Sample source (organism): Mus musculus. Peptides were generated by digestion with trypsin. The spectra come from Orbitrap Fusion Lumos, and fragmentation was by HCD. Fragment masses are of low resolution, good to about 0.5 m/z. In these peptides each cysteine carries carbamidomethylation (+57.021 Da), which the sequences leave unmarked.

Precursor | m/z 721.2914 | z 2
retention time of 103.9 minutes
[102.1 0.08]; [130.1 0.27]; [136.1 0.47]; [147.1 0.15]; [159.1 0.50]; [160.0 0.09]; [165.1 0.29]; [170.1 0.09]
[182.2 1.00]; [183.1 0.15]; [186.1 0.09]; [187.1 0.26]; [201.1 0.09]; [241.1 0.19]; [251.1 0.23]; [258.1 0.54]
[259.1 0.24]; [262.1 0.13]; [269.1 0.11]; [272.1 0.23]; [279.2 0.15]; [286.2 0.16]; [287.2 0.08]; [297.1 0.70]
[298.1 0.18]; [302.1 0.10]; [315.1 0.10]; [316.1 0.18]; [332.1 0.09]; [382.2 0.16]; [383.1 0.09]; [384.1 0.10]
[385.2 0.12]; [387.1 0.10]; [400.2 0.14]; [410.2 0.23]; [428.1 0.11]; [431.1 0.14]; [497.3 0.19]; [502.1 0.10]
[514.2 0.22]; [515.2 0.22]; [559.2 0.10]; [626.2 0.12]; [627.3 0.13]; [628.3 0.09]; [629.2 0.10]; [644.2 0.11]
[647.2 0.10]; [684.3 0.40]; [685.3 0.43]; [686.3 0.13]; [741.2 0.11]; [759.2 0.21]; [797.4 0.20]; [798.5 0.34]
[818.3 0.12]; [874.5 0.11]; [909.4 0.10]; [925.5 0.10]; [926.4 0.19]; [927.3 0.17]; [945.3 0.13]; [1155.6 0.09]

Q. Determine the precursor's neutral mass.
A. Neutral mass: 1440.568 Da; formula: (m/z − 1.00728) × 2.

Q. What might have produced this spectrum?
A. EAGGLSEDWEADY, probability 99%

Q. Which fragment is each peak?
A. 102.1 [a1]; 136.1 [Imm-Y]; 159.1 [Imm-W]; 182.2 [y1]; 201.1 [b2]; 258.1 [b3]; 279.2 [y2-H2O]; 297.1 [y2]; 315.1 [b4]; 400.2 [a5]; 410.2 [b5-H2O]; 428.1 [b5]; 497.3 [y4 or b6-H2O]; 515.2 [b6]; 644.2 [b7]; 741.2 [b8-H2O]; 759.2 [b8]; 798.5 [y6]; 909.4 [y7-H2O]; 945.3 [b9]